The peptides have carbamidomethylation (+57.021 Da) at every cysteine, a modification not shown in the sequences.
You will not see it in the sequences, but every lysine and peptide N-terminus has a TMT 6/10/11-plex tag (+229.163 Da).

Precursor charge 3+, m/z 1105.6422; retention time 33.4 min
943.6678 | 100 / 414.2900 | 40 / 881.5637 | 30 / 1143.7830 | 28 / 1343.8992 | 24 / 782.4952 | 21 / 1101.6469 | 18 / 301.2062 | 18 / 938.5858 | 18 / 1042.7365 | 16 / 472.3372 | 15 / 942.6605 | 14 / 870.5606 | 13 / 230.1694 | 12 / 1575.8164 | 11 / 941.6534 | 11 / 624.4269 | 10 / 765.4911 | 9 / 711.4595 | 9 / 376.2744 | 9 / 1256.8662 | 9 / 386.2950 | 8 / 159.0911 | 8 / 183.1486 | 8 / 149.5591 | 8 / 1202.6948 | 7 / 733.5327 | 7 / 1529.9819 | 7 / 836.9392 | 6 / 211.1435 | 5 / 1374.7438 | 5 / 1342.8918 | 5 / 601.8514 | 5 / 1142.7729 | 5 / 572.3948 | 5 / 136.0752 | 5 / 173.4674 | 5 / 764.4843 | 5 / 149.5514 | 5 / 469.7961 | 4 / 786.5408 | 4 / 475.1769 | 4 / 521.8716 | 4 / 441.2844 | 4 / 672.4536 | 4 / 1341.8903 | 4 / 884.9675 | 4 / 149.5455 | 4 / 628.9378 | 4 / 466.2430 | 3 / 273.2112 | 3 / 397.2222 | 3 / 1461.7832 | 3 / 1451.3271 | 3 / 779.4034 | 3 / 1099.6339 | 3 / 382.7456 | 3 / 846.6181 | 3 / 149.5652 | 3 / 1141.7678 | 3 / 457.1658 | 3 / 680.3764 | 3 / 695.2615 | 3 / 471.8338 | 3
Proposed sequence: AIPLSAVGYTGDSNPLWSITVPLKK
Assignment confidence: almost certain
Modifications: only the fixed ones
Mass error: -6.4 ppm
Share of listed intensity explained: 81%
Bonds covered: 21 of 24
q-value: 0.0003
Protein's organism: Chaetomium thermophilum
Neutral mass: 3313.905 Da
Fragment ions:
| m/z | ion |
|---|---|
| 943.6678 | y4 |
| 414.2900 | b2 |
| 881.5637 | b7 |
| 1143.7830 | y6 |
| 1343.8992 | y8 |
| 782.4952 | b6 |
| 1101.6469 | b9 |
| 301.2062 | b1 |
| 938.5858 | b8 |
| 1042.7365 | y5 |
| 472.3372 | y4++ |
| 870.5606 | y11++ |
| 230.1694 | whole tag |
| 1575.8164 | b14 |
| 624.4269 | b4 |
| 765.4911 | y9++ |
| 711.4595 | b5 |
| 376.2744 | y1 |
| 1256.8662 | y7 |
| 386.2950 | a2 |
| 159.0911 | Imm-W |
| 183.1486 | IP-CO internal |
| 1202.6948 | b10 |
| 733.5327 | y2 |
| 1529.9819 | y9 |
| 211.1435 | IP internal |
| 1374.7438 | b12 |
| 572.3948 | y6++ |
| 136.0752 | Imm-Y |
| 764.4843 | b6-H2O |
| 521.8716 | y5++ |
| 672.4536 | y8++ |
| 628.9378 | y7++ |
| 273.2112 | a1 |
| 397.2222 | PLW internal |
| 1461.7832 | b13 |
| 1451.3271 | y23++ |
| 1099.6339 | p-H2O+++ |
| 846.6181 | y3 |

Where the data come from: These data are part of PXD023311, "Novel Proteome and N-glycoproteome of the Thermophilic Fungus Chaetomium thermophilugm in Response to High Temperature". Source species: Thermochaetoides thermophila. Sample conditions: strain: CGMCC 3.17990; material: mycelium; medium: CCM medium; time: 3 days growth; temperature: 30, 50 and 55 °C mixed in one TMT set; fraction: 17. The protein sample was treated with trypsin for digestion. The spectra come from Q Exactive Plus, and fragmentation was by HCD.